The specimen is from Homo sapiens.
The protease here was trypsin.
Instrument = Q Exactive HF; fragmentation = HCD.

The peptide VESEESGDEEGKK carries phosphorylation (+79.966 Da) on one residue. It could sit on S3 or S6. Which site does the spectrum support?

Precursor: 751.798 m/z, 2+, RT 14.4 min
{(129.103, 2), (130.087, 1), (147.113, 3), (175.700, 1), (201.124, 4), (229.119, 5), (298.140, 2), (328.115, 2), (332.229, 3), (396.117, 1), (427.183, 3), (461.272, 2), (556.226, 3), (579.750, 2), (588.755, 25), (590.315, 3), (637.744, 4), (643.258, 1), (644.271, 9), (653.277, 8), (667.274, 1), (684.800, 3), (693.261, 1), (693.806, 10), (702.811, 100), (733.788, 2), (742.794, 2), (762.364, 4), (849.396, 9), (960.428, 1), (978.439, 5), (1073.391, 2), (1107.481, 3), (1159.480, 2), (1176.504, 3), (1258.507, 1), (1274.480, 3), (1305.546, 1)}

The site is S3, and the peptide is written VES(+79.97)EESGDEEGKK. Checked against y8 at 849.396, y9 at 978.439 and y10 at 1107.481: S3 fits, no fit for S6.

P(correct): 0.99
Ions assigned: 129.103 y1-18 | 130.087 y1-17 | 147.113 y1 | 201.124 a2 | 229.119 b2 | 298.140 b3-98 | 332.229 y3 | 396.117 b3 | 427.183 b4-98 | 461.272 y4 | 556.226 b5-98 | 588.755 y11-98^2 | 590.315 y5 | 637.744 y11^2 | 643.258 b6-98 | 653.277 y12-98^2 | 693.261 y12-18^2 | 702.811 precursor-98^2 | 742.794 precursor-18^2 | 762.364 y7 | 849.396 y8 | 960.428 y9-18 | 978.439 y9 | 1073.391 b10-98 | 1107.481 y10 | 1176.504 y11-98 | 1258.507 b12-98 | 1274.480 y11 | 1305.546 y12-98